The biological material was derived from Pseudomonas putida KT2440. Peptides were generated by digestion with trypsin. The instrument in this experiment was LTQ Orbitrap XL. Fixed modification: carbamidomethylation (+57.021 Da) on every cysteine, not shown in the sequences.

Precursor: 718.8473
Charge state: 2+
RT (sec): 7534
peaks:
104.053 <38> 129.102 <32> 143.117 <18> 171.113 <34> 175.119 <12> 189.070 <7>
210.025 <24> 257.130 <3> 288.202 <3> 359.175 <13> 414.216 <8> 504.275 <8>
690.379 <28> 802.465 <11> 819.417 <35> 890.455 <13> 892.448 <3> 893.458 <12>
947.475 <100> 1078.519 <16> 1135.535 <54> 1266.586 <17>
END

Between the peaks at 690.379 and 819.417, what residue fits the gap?
The difference is 129.038, which corresponds to glutamate (E), residue mass 129.043.

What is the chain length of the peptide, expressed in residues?
Number of residues: 14.

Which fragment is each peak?
175.119: y1
288.202: y2
504.275: y4
690.379: y6
819.417: y7
890.455: y8
947.475: y9
1078.519: y10
1135.535: y11
1266.586: y12
171.113: b2
359.175: b4
143.117: a2
189.070: internal MG
104.053: imm. M

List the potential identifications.
VAMGMGAESVSELR
How sure: 0.99

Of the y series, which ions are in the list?
y1, y2, y4, y6, y7, y8, y9, y10, y11 and y12.

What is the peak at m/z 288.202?
The annotation at m/z 288.202 is y2, which stands for the last 2 residues (LR), charge 1+.

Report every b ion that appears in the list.
b2 and b4.

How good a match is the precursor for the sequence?
Since the calculated m/z is 718.8472, the error works out to +0.1 ppm.